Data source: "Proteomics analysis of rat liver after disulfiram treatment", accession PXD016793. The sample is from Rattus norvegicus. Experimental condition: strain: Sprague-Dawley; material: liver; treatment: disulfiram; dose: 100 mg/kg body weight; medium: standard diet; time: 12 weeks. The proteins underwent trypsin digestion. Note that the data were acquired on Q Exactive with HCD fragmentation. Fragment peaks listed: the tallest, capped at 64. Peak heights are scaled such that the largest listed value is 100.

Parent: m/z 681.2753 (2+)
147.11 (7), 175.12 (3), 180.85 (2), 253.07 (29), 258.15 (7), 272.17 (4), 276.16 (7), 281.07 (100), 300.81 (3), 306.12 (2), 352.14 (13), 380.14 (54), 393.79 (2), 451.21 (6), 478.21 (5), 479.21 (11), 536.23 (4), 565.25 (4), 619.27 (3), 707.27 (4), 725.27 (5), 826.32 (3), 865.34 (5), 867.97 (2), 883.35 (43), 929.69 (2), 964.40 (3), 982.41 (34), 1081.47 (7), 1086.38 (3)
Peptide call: C(pyrocam)HVVGTC(cam)SSDEK
Match probability: 75%
Measured neutral mass: 1360.536 Da
Peak identities: b2 (281.07); b3 (380.14); y8 (883.35); y9 (982.41); a2 (253.07); a3 (352.14); b4 (479.21); y10 (1081.47); y2 (276.16); y1 (147.11); y2-H2O (258.15); a4 (451.21); y4 (478.21); y6 (725.27); y8-H2O (865.34); b5 (536.23); y5 (565.25); y6-H2O (707.27); y7 (826.32); y9-H2O (964.40); b6-H2O (619.27)